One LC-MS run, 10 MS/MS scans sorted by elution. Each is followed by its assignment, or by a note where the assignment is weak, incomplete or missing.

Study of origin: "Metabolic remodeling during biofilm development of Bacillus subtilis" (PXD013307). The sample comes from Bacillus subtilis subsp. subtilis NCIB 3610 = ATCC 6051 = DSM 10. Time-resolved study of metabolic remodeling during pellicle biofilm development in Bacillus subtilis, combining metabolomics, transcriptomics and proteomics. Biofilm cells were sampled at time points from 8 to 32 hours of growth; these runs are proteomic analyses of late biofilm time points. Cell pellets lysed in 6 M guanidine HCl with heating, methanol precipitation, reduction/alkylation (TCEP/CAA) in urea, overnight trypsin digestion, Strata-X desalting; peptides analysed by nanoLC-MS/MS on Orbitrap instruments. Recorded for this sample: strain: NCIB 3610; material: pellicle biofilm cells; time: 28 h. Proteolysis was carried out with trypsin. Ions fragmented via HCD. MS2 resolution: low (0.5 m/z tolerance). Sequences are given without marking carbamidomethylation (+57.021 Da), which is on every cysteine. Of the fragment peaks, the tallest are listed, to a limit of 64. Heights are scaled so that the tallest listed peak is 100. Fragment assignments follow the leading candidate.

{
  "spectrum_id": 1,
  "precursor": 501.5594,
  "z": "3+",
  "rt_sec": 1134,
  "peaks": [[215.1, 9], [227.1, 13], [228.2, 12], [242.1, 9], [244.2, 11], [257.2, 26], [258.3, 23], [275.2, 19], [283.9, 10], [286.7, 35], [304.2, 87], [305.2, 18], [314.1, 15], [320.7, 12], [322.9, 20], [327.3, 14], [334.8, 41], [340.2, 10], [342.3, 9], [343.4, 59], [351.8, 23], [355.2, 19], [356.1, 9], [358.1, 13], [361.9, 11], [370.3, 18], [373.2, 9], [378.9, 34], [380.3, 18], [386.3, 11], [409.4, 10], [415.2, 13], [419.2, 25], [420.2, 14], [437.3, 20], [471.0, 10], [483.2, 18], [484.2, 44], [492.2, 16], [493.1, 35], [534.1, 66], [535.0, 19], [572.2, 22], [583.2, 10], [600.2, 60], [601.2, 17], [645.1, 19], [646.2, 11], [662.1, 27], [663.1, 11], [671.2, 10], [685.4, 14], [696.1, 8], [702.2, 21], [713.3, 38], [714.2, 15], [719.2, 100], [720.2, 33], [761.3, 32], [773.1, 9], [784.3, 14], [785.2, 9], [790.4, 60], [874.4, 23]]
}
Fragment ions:
m/z 719.2: y6
m/z 304.2: y2
m/z 534.1: y4
m/z 600.2: b5 or b11++
m/z 790.4: y7
m/z 713.3: b6
m/z 720.2: y6 13C
m/z 662.1: y5
m/z 419.2: y3
m/z 437.3: b4
m/z 535.0: y4 13C
m/z 714.2: b6 13C
m/z 784.3: b7
m/z 663.1: y5 13C
m/z 583.2: b5-NH3
m/z 215.1: a2
m/z 785.2: b7 13C
Proposed sequence: NQHGYLAGQDDER - 0.99
Intensity explained: 41% | Bond coverage: 7 of 12 | Protein's organism: Bacillus subtilis

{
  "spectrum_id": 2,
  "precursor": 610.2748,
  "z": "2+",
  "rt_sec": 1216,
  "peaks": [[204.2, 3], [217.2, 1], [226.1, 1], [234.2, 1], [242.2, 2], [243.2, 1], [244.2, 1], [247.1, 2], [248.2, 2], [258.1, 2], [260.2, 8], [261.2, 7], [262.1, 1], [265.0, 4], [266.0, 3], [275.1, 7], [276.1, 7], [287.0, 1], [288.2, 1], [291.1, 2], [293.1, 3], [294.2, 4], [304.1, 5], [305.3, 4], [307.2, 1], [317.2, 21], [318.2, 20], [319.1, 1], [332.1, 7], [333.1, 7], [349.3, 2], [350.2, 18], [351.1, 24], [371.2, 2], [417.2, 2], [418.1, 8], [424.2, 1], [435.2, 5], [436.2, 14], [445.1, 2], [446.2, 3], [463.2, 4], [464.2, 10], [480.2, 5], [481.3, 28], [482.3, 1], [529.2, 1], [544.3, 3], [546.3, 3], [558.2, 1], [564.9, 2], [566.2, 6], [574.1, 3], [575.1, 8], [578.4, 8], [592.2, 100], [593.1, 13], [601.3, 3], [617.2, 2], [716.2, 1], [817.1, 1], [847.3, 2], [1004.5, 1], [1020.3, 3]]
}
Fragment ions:
m/z 436.2: y4-H2O
m/z 566.2: b4
m/z 304.1: b2
m/z 204.2: y2
m/z 601.3: prec-H2O++
m/z 291.1: y3
Proposed sequence: M[+15.9949]RFDEAYSGK - 0.90
Intensity explained: 8% | Bond coverage: 4 of 9 | Protein's organism: Bacillus subtilis

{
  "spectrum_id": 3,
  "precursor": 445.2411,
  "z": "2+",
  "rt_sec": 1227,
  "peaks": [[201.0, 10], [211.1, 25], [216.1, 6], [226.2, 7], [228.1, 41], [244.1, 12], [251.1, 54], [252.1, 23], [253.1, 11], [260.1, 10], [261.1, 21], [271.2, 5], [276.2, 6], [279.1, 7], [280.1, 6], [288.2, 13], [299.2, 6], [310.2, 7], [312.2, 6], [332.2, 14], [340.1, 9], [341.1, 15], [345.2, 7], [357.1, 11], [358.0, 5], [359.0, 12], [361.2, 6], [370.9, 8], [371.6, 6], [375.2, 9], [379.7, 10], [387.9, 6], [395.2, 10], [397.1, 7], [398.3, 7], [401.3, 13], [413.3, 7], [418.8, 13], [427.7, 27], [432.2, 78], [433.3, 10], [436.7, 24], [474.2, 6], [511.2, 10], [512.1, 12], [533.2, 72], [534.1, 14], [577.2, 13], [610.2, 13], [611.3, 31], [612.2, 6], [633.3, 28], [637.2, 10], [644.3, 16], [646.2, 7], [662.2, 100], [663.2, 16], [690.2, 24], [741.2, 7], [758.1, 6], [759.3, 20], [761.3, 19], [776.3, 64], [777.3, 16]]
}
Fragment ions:
m/z 662.2: y6
m/z 432.2: y4
m/z 533.2: y5
m/z 776.3: y7
m/z 228.1: b2
m/z 759.3: y7-NH3
m/z 644.3: y6-H2O
m/z 663.2: y6 13C
m/z 777.3: y7 13C
m/z 534.1: y5 13C
m/z 288.2: y2
m/z 357.1: b3
m/z 433.3: y4 13C
m/z 375.2: y3
m/z 340.1: b3-NH3
m/z 271.2: y2-NH3
Proposed sequence: LNETGSLR - 0.99
Intensity explained: 45% | Bond coverage: 6 of 7 | Protein's organism: Bacillus subtilis

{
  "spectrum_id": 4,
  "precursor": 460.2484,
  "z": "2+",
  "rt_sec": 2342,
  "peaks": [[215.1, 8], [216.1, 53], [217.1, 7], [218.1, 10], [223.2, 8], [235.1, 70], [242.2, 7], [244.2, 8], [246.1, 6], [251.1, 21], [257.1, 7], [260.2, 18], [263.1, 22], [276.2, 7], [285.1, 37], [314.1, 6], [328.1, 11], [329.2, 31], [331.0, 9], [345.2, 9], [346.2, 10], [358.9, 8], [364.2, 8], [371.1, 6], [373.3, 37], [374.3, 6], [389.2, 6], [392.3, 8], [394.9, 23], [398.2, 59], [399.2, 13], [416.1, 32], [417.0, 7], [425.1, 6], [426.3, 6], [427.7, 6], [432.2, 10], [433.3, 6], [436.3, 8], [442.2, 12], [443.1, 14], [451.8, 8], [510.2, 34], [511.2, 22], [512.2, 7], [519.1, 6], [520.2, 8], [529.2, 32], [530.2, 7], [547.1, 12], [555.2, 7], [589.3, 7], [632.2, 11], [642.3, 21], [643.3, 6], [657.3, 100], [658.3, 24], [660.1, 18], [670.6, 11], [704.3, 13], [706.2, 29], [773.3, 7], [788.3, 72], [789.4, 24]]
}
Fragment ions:
m/z 657.3: y5
m/z 788.3: y6
m/z 235.1: a2
m/z 373.3: y3
m/z 510.2: y4
m/z 529.2: b4-H2O
m/z 329.2: y5++
m/z 789.4: y6 13C
m/z 658.3: y5 13C
m/z 394.9: y6++
m/z 263.1: b2
m/z 642.3: b5-H2O
m/z 660.1: b5
m/z 260.2: y2
m/z 547.1: b4
m/z 530.2: b4-H2O 13C
m/z 773.3: b6
m/z 242.2: y2-H2O
m/z 519.1: a4
m/z 643.3: b5-H2O 13C
m/z 374.3: y3 13C
Proposed sequence: MMFHLLK - 0.99
Intensity explained: 51% | Bond coverage: 6 of 6 | Protein's organism: Bacillus subtilis

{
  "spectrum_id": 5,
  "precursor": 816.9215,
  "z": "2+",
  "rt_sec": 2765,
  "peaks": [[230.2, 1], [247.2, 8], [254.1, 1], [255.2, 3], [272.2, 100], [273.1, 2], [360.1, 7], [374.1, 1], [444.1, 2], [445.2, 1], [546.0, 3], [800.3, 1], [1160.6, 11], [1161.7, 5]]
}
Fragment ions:
m/z 1160.6: y10
m/z 247.2: b2
m/z 360.1: b3
m/z 1161.7: y10 13C
Proposed sequence: VM[+15.9949]IIPTDEEVMIAR - 0.60 / another sequence or form - 0.40

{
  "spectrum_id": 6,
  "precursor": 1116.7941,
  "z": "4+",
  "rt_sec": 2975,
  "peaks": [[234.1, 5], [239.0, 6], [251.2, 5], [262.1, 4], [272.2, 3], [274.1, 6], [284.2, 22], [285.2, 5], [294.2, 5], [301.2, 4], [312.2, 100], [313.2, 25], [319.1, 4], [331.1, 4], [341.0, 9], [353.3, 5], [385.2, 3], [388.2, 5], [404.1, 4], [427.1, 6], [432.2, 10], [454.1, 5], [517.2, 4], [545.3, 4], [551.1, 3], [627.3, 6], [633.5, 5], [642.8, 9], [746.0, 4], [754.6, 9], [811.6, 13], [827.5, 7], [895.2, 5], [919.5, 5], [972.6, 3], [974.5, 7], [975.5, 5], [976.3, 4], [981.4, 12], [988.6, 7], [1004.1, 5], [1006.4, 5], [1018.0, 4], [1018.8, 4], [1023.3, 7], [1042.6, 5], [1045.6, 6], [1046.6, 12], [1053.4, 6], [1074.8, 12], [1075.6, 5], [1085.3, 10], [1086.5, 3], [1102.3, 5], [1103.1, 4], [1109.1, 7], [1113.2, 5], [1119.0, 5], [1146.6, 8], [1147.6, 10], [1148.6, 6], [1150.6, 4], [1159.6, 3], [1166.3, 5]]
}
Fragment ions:
m/z 312.2: y2
m/z 284.2: b3
m/z 642.8: b12++ or y11++
m/z 754.6: y13++ or b20+++
m/z 1146.6: y10
m/z 827.5: y7
m/z 974.5: y8
m/z 1045.6: y9
m/z 427.1: y3
m/z 627.3: y5
m/z 294.2: y2-H2O
m/z 975.5: y8 13C
m/z 545.3: b5
Proposed sequence: GLICTPLSEEIADRLDLHPMVEHNTDSHHTAFTVSIDHR - 0.90
Intensity explained: 38% | Bond coverage: 9 of 38 | Protein's organism: Bacillus subtilis

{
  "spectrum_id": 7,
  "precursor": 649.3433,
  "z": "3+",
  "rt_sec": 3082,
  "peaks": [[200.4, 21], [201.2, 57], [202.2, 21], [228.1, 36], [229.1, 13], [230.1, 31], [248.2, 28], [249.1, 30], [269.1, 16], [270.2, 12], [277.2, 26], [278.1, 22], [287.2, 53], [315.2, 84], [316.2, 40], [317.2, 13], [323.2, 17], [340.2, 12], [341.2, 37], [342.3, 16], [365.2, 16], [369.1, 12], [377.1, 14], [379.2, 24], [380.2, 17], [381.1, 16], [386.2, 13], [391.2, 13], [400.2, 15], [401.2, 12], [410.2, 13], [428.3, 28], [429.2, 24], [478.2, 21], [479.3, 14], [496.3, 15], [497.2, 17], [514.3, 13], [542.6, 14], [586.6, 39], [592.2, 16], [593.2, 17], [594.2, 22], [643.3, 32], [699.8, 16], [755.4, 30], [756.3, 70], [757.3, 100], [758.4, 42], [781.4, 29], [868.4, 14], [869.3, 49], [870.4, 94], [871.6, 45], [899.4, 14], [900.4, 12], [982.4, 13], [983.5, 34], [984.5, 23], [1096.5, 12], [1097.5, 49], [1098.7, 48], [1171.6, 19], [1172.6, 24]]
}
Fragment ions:
m/z 757.3: b7-H2O
m/z 287.2: b3
m/z 758.4: b7-H2O 13C
m/z 586.6: y13++
m/z 230.1: b2
m/z 781.4: y16++
m/z 478.2: y4
m/z 1171.6: y13
m/z 699.8: y15++
m/z 365.2: y3
m/z 269.1: b3-H2O
m/z 899.4: y9
m/z 386.2: b4
m/z 514.3: y11++
m/z 369.1: b4-NH3
Proposed sequence: DNGVYLISGGAGGLGHIFAK - 0.99
Intensity explained: 25% | Bond coverage: 9 of 19 | Protein's organism: Bacillus subtilis

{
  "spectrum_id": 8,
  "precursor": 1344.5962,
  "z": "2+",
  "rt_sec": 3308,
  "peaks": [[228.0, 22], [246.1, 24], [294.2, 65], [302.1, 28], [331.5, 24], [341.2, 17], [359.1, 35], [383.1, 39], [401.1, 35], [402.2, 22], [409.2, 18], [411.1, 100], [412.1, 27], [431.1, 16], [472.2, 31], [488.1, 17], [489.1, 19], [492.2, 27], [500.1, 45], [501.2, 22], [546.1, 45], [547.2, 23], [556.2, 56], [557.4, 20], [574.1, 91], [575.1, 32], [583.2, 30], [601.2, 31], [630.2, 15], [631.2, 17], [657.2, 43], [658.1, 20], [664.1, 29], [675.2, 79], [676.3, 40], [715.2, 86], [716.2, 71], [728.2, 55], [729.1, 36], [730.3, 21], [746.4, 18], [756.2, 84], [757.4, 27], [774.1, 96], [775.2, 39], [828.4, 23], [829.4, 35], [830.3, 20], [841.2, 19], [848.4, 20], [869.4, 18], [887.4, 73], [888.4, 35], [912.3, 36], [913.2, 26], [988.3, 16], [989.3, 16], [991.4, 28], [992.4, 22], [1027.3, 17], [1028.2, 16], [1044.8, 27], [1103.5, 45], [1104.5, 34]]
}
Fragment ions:
m/z 411.1: b4
m/z 774.1: b7
m/z 574.1: b5
m/z 756.2: b7-H2O
m/z 675.2: b6
m/z 887.4: b8
m/z 294.2: y2
m/z 556.2: y4
m/z 728.2: y6
m/z 1103.5: b10
m/z 546.1: a5
m/z 657.2: b6-H2O
m/z 676.3: b6 13C
m/z 383.1: a4
m/z 775.2: b7 13C
m/z 912.3: y8
m/z 888.4: b8 13C
m/z 1104.5: b10 13C
m/z 575.1: b5 13C
m/z 412.1: b4 13C
m/z 757.4: b7-H2O 13C
m/z 913.2: y8 13C
m/z 246.1: a3
m/z 557.4: y4 13C
m/z 658.1: b6-H2O 13C
m/z 841.2: y7
m/z 409.2: y3
m/z 869.4: b8-H2O
m/z 1027.3: y9
m/z 988.3: b9
Proposed sequence: SGEHYTVLTDIQGMEDALGDM[+15.9949]DFK - 0.99
Intensity explained: 58% | Bond coverage: 14 of 23 | Protein's organism: Bacillus subtilis

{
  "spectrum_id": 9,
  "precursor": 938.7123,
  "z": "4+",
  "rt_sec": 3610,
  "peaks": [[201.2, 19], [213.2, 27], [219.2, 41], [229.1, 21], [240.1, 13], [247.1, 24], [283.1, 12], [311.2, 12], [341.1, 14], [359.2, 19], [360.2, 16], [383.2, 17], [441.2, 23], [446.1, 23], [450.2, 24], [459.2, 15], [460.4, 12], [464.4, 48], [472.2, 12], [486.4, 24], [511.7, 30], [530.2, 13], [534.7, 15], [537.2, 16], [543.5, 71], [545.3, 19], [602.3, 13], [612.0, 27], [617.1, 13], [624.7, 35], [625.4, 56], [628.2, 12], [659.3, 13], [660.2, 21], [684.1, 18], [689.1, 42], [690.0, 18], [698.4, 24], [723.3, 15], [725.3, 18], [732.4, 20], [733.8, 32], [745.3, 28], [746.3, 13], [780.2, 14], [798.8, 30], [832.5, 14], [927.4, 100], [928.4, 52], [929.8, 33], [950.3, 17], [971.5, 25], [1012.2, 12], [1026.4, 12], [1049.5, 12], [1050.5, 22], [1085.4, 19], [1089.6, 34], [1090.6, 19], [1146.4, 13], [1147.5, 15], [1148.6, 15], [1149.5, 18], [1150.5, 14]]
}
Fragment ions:
m/z 927.4: y9
m/z 543.5: b9++
m/z 928.4: y9 13C
m/z 464.4: y9++
m/z 219.2: a2
m/z 624.7: b10++
m/z 733.8: b12++
m/z 745.3: b6
m/z 971.5: b8
m/z 247.1: b2
m/z 486.4: b8++
m/z 698.4: b11++
m/z 446.1: y4
m/z 660.2: y6
m/z 1085.4: b9
m/z 545.3: y5
m/z 359.2: y3
m/z 341.1: y3-H2O
m/z 746.3: b6 13C
m/z 1026.4: y10
m/z 1012.2: b17++
Proposed sequence: M[+15.9949]VLDRNPENYFAEVEQATFSPGTLVPGIDVSPDK - 0.90
Intensity explained: 44% | Bond coverage: 14 of 33 | Protein's organism: Bacillus subtilis

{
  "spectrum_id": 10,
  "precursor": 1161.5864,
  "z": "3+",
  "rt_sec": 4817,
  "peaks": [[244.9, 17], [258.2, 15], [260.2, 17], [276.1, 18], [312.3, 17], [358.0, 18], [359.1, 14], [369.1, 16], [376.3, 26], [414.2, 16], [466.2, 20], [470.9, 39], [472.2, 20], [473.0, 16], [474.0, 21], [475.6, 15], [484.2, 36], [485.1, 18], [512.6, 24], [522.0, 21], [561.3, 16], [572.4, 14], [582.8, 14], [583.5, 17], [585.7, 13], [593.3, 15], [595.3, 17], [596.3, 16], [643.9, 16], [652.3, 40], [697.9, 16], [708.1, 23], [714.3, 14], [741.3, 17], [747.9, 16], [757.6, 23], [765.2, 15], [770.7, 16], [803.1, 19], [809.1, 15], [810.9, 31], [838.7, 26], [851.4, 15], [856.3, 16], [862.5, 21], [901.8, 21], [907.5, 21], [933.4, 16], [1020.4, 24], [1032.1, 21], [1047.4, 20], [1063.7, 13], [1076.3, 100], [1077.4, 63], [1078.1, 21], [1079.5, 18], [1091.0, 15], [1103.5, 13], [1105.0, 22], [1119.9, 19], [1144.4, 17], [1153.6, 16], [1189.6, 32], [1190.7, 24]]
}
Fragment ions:
m/z 1076.3: y10
m/z 1077.4: y10 13C
m/z 484.2: b5
m/z 1189.6: y11
m/z 838.7: b16++
m/z 1190.7: y11 13C
m/z 708.1: y6
m/z 522.0: y4
m/z 1047.4: b9
m/z 276.1: y2
m/z 595.3: y11++ or b6-H2O
m/z 1144.4: b10-NH3
m/z 593.3: y5
m/z 714.3: b7
Proposed sequence: VASLIETWFNAEAADGFIVGSDIPGTLDAFVEK - 0.90
Intensity explained: 31% | Bond coverage: 10 of 32 | Protein's organism: Bacillus subtilis